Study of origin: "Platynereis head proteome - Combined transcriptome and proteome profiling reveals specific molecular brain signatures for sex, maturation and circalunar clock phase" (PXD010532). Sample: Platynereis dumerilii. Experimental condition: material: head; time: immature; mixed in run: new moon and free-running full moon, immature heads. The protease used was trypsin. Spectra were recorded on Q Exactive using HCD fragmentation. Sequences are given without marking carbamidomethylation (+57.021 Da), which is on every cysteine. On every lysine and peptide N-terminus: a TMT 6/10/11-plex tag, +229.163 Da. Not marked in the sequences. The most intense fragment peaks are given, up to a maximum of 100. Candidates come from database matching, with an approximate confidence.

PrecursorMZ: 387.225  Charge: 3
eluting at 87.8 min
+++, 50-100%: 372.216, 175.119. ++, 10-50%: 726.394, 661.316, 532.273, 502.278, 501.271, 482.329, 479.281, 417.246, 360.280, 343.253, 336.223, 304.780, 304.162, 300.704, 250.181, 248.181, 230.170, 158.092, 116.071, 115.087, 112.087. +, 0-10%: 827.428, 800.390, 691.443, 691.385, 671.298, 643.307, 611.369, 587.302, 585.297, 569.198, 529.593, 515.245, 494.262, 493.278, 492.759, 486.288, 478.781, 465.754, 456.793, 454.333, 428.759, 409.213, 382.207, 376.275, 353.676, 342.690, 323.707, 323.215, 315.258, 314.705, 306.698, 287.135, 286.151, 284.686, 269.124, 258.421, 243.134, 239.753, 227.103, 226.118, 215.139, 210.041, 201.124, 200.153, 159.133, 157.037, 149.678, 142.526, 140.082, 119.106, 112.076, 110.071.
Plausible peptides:
  LREDIER - 0.99
Modified residues: only the fixed ones; Cleavages seen: 6 of 6; From protein: Allatostatin-C neuropeptide (V5TDI3); Observed mass: 1158.653 Da; Order not fixed by the main ion series: none
Peak labels: imm. R-17 (112.087), y1-17 (158.092), y1 (175.119), int IE-28 (215.139), cleaved tag (230.170), int IE (243.134), b2^2 (250.181), y2-18 (286.151), y2-17 (287.135), y2 (304.162), b3^2 (314.705), a1 (315.258), b1 (343.253), b4^2 (372.216), y6^2 (409.213), y3 (417.246), b5^2 (428.759), b2-17 (482.329), b6^2 (493.278), y4-17 (515.245), y4 (532.273), b3-17 (611.369), y5-18 (643.307), y5 (661.316), b4-17 (726.394), y6-17 (800.390)